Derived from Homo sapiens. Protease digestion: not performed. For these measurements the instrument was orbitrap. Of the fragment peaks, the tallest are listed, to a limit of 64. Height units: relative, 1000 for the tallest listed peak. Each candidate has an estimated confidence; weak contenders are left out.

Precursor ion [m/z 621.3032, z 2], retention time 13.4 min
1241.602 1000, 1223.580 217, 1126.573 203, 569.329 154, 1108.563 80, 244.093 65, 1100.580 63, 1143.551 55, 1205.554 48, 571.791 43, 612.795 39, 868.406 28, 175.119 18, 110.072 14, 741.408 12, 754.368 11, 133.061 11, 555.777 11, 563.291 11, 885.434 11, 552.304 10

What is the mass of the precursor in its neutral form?
The m/z less the proton mass (1.00728), all multiplied by 2, is 1240.592 Da.

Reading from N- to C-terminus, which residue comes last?
Arginine (R).

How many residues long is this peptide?
10 residues.

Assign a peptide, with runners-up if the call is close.
- DQINSDHRTR - confident, 99%

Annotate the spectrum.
[(175.12, "y1"), (569.33, "y4"), (885.43, "y7"), (1126.57, "y9"), (244.09, "b2"), (552.30, "y4-17"), (754.37, "y6-17"), (868.41, "y7-17"), (1108.56, "y9-18"), (612.80, "precursor-17(2+)"), (1241.60, "precursor"), (110.07, "Imm-H")]

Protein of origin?
Splicing factor 3A subunit 3 (SF3A3, Q12874), residues 35 to 44.